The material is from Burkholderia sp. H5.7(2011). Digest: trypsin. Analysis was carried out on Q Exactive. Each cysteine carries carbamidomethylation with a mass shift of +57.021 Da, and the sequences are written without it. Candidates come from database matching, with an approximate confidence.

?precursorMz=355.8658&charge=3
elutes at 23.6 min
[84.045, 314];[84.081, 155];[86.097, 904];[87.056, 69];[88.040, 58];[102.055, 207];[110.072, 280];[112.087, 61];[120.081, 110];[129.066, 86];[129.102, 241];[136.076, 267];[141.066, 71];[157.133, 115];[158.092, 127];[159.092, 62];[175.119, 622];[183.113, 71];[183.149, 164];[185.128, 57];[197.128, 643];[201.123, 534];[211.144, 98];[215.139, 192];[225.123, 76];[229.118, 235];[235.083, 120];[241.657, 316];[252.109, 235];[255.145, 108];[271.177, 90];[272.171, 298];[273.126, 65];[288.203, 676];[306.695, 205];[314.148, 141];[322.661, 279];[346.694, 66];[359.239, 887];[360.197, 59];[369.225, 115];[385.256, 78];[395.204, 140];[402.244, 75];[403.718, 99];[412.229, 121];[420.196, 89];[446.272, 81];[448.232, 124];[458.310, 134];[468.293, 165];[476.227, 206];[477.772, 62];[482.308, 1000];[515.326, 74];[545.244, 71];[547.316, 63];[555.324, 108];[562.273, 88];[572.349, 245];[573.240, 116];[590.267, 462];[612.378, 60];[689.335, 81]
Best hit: ELNHNVALR [0.99]
Matched intensity: 49%; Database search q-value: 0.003; Observed mass: 1064.576 Da
Labelled peaks: immonium E-H2O 84.045 | immonium L/I 86.097 | immonium N 87.056 | a1 102.055 | immonium H 110.072 | immonium R-NH3 112.087 | internal-AL-CO 157.133 | y1-NH3 158.092 | y1 175.119 | internal-AL 185.128 | a2 215.139 | b2-H2O 225.123 | internal-NH 252.109 | y2-NH3 271.177 | y2 288.203 | y6-NH3^2 346.694 | y3 359.239 | y7-NH3^2 403.718 | y7^2 412.229 | y4 458.310 | b4-H2O 476.227 | y5-NH3 555.324 | y5 572.349 | b5-H2O 590.267 | b6-H2O 689.335